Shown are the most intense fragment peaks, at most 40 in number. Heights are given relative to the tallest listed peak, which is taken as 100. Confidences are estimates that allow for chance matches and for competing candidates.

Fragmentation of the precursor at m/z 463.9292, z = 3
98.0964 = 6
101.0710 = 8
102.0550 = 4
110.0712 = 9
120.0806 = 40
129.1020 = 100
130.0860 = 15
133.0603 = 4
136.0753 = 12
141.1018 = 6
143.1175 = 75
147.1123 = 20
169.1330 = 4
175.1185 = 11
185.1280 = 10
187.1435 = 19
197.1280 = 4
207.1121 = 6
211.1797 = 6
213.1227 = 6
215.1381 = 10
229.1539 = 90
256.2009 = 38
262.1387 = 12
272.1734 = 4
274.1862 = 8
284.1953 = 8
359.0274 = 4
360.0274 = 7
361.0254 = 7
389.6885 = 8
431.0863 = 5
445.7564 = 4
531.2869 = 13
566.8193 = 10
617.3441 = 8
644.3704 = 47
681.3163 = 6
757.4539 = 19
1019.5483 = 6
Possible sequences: {"[+57.0215]-VTLEYRPVIDK": "75%"}
Neutral mass: 1388.766 Da
Fragment matches:
102.0550 immonium E
129.1020 a1
130.0860 y1-NH3
136.0753 immonium Y
147.1123 y1
262.1387 y2
445.7564 y7 2+
566.8193 y9 2+
617.3441 y10 2+
1019.5483 y8

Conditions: The sample: material: liver. Digestion enzyme: trypsin. The fragments were produced by HCD.